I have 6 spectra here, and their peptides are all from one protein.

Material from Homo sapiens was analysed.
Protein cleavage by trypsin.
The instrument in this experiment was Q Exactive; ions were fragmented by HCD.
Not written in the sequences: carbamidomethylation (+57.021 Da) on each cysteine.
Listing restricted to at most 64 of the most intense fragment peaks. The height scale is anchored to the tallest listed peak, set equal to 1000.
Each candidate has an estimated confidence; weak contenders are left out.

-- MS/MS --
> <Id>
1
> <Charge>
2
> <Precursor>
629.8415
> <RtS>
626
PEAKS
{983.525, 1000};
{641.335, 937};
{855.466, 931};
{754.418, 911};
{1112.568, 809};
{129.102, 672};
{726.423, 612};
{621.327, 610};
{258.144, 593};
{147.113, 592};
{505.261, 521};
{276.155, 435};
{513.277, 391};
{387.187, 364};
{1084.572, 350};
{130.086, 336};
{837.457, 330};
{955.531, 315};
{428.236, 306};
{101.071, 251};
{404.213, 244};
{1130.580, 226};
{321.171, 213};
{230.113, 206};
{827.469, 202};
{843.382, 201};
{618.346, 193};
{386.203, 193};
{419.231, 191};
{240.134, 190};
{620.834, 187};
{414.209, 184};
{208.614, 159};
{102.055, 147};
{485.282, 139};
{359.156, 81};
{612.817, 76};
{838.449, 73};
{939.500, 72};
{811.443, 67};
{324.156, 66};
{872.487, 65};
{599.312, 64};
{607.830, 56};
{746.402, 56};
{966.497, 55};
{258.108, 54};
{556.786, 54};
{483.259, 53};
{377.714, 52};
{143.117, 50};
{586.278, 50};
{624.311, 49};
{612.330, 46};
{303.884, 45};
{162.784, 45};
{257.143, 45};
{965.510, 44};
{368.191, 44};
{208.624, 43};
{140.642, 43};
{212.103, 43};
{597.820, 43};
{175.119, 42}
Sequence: REQVQITQEK, very strong
Peak assignments:
ion	m/z
y1	147.113
y2	276.155
y3	404.213
y4	505.261
y5	618.346
y6	746.402
b3	414.209
b4	513.277
b5	641.335
b5^2	321.171
b6	754.418
b6^2	377.714
b7	855.466
b7^2	428.236
b8	983.525
b9	1112.568
b9^2	556.786
y1-H2O	129.102
y1-NH3	130.086
y2-H2O	258.144
y3-H2O	386.203
y3-NH3	387.187
b5-NH3	624.311
b7-H2O	837.457
b7-H2O^2	419.231
b8-H2O	965.510
b8-NH3	966.497
b8-H2O^2	483.259
a4	485.282
a6	726.423
a7	827.469
a8	955.531
a9	1084.572
prec-H2O^2	620.834
prec-NH3^2	621.327
internal-TQ-H2O	212.103
internal-TQ	230.113
internal-EQ	258.108
internal-TQE	359.156
Imm-Q	101.071
Imm-E	102.055

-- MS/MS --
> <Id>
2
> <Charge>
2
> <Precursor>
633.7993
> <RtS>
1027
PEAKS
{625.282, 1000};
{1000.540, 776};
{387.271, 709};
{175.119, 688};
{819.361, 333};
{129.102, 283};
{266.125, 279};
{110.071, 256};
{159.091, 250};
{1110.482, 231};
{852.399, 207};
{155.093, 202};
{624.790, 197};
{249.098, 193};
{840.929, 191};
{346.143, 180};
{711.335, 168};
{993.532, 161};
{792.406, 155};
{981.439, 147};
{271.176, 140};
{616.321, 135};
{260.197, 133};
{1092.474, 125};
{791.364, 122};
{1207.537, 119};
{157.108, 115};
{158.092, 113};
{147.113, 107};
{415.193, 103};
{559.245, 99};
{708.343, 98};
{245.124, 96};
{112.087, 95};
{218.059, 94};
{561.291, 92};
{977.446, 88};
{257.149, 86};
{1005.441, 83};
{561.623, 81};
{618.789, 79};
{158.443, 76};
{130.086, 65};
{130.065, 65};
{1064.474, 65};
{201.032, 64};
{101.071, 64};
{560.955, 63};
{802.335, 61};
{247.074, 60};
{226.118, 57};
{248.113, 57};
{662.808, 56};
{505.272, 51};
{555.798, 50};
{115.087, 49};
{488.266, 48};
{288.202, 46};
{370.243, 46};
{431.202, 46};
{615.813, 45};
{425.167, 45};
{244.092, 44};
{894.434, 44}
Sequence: REEGSPYWSR, very strong
Peak assignments:
ion	m/z
y1	175.119
y5	708.343
y7	852.399
y8	981.439
y9	1110.482
b3	415.193
b5	559.245
b7	819.361
b8	1005.441
b9	1092.474
y1-H2O	157.108
y1-NH3	158.092
y2-NH3	245.124
y3-NH3	431.202
b7-NH3	802.335
a7	791.364
a8	977.446
a9	1064.474
prec-H2O^2	624.790
prec-NH3^2	625.282
Imm-R-NH3	112.087
Imm-W	159.091

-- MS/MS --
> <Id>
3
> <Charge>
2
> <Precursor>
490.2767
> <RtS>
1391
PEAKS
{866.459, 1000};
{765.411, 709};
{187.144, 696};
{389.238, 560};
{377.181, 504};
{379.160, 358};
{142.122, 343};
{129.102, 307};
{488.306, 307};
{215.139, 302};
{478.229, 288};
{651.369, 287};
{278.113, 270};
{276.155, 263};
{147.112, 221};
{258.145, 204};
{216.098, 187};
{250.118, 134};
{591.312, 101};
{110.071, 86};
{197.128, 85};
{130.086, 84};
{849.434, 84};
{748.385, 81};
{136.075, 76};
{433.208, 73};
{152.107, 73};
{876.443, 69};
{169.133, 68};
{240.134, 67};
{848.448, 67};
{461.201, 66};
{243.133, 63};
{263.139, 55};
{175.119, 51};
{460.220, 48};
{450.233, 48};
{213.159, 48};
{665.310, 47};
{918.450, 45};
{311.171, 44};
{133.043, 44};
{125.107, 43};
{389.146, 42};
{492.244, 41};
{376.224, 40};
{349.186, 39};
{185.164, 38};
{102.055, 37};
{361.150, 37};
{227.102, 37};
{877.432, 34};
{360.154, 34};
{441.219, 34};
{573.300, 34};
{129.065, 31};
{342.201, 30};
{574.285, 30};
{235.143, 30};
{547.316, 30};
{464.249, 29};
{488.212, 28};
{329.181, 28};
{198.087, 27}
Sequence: ITNYVIEK, very strong
Peak assignments:
ion	m/z
y1	147.112
y2	276.155
y3	389.238
y4	488.306
y5	651.369
y6	765.411
y7	866.459
b2	215.139
b3	329.181
b4	492.244
b5	591.312
y1-H2O	129.102
y1-NH3	130.086
y2-H2O	258.145
y6-NH3	748.385
y7-H2O	848.448
y7-NH3	849.434
b2-H2O	197.128
b3-H2O	311.171
b5-H2O	573.300
b5-NH3	574.285
a2	187.144
a4	464.249
internal-VI-CO	185.164
internal-TN-H2O	198.087
internal-VI	213.159
internal-TN	216.098
internal-YV-CO	235.143
internal-IE	243.133
internal-NY-CO	250.118
internal-YV	263.139
internal-NY	278.113
internal-VIE	342.201
internal-TNY-H2O	361.150
internal-YVI	376.224
internal-NYV	377.181
internal-TNY	379.160
internal-TNYV	478.229
Imm-E	102.055
Imm-Y	136.075

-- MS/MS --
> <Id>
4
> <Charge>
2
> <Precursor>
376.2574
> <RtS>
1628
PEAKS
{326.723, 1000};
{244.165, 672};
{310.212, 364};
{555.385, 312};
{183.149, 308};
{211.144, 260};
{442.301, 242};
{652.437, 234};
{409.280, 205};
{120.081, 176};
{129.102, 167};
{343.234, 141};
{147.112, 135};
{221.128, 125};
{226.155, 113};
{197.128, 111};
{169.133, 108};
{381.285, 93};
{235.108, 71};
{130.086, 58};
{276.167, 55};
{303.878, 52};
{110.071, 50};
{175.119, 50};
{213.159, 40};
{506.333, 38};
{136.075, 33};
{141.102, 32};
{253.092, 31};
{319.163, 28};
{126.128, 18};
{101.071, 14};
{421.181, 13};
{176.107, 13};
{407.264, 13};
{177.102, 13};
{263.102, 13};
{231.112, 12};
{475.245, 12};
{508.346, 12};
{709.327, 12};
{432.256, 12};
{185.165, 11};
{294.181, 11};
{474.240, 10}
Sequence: VPLVVPK, very strong
Peak assignments:
ion	m/z
y1	147.112
y2	244.165
y3	343.234
y4	442.301
y5	555.385
y6	652.437
y6^2	326.723
b2	197.128
b3	310.212
b4	409.280
b5	508.346
y1-H2O	129.102
y1-NH3	130.086
y2-H2O	226.155
a2	169.133
a4	381.285
internal-PL-CO	183.149
internal-LV-CO	185.165
internal-PL	211.144
internal-LV	213.159
internal-PLVVP	506.333

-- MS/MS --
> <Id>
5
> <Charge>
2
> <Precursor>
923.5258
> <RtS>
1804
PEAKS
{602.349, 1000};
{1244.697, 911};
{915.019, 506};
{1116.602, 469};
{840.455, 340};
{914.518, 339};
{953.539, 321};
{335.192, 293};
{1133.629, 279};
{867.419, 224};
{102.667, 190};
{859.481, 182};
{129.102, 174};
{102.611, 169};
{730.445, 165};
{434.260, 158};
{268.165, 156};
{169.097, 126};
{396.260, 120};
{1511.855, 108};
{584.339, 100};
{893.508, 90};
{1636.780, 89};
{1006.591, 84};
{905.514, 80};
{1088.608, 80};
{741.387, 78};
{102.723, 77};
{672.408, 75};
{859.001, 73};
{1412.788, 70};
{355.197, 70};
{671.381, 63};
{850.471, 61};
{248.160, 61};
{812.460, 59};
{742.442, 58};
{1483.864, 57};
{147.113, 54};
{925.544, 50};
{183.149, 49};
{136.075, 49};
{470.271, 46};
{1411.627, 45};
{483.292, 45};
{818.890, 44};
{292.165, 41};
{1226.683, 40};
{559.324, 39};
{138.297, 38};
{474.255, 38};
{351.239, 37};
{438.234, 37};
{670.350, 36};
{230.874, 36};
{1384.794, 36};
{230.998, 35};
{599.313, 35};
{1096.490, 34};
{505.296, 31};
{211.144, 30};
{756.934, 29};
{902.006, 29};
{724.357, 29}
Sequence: EALREAAVLYKPAVSTK, very strong
Peak assignments:
ion	m/z
y1	147.113
y2	248.160
y3	335.192
y4	434.260
y5	505.296
y6	602.349
y7	730.445
y8	893.508
y9	1006.591
y16^2	859.001
b4	470.271
b5	599.313
b6	670.350
b7	741.387
b8	840.455
b9	953.539
b10	1116.602
b11	1244.697
b12^2	671.381
b13	1412.788
b14	1511.855
b16^2	850.471
y1-H2O	129.102
y6-H2O	584.339
b7-NH3	724.357
b11-H2O	1226.683
a8	812.460
a9	925.544
a10	1088.608
a13	1384.794
a14	1483.864
prec-H2O^2	914.518
prec-NH3^2	915.019
internal-PA	169.097
internal-PAV	268.165
internal-YK	292.165
internal-PAVS	355.197
internal-KPAV	396.260
Imm-Y	136.075

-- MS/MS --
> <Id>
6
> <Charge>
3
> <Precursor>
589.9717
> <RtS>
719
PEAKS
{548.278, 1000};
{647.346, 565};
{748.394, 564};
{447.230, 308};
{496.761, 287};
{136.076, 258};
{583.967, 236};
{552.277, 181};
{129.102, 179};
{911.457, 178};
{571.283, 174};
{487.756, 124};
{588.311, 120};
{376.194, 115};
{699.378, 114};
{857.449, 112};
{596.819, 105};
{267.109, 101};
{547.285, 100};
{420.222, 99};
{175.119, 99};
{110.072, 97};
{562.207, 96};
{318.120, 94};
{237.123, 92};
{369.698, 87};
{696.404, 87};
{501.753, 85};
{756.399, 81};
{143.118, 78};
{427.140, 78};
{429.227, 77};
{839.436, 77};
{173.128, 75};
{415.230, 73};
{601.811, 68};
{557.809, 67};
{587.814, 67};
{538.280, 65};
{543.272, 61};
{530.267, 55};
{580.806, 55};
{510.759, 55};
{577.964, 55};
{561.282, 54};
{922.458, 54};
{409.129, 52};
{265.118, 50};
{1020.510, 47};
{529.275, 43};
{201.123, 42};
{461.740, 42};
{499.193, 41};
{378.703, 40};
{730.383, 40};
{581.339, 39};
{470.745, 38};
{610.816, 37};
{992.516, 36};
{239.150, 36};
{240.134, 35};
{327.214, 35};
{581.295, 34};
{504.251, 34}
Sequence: AVREDKGTYTVTASNR, very strong
Peak assignments:
ion	m/z
y1	175.119
y3	376.194
y4	447.230
y5	548.278
y6	647.346
y7	748.394
y8	911.457
b3	327.214
b5	571.283
b6	699.378
b7	756.399
b7^2	378.703
b8	857.449
b8^2	429.227
b9	1020.510
b9^2	510.759
b10^2	561.282
b11^2	610.816
y5-H2O	530.267
y7-H2O	730.383
b7-H2O^2	369.698
b8-H2O	839.436
b8-H2O^2	420.222
b9-H2O^2	501.753
b10-H2O^2	552.277
b11-H2O^2	601.811
a2	143.118
a9	992.516
prec-H2O^3	583.967
internal-TV-CO	173.128
internal-TV	201.123
internal-TY-CO	237.123
internal-TY	265.118
internal-REDK	529.275
Imm-Y	136.076

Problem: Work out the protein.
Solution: Titin (TTN, Q8WZ42).